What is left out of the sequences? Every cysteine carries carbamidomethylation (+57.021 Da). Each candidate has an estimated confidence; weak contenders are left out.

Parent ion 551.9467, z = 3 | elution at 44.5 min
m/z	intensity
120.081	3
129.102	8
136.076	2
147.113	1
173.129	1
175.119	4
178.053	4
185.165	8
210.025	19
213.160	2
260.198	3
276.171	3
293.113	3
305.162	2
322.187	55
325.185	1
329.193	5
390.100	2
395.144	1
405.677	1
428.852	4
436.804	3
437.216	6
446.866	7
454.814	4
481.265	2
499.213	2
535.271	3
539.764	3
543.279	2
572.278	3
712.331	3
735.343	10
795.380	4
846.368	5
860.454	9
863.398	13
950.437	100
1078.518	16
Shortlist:
1. LVESFKSQYNEGPR, probability 99%
Mods: none | Calculated mass: 1652.8158 Da | Precursor error: +1.5 ppm | Matched intensity: 55% | Bond coverage: 8 of 13 | Organism: Chlamydomonas reinhardtii | Order not shown by the fragments: L1-V2, E3-F5, N10-E11, G12-P13
Annotated peaks: 175.119 y1+ | 329.193 y3+ | 572.278 y5+ | 735.343 y6+ | 863.398 y7+ | 950.437 y8+ | 1078.518 y9+ | 539.764 y9++ | 213.160 b2+ | 846.368 y7-NH3+ | 712.331 y12-H2O++ | 185.165 a2+ | 276.171 internal FK | 120.081 immonium F | 136.076 immonium Y

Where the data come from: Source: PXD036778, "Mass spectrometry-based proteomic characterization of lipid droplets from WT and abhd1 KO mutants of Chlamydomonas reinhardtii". Organism: Chlamydomonas reinhardtii. Lipid droplets isolated by sucrose gradient flotation from French-press lysed N-starved cells, detergent and salt washed, trypsin digested, nanoLC-MS/MS on Q Exactive HF, label-free. Conditions of this sample: material: isolated lipid droplets; treatment: nitrogen starvation; genotype: abhd1-2 knockout. Digested with trypsin. Measured on Q Exactive HF.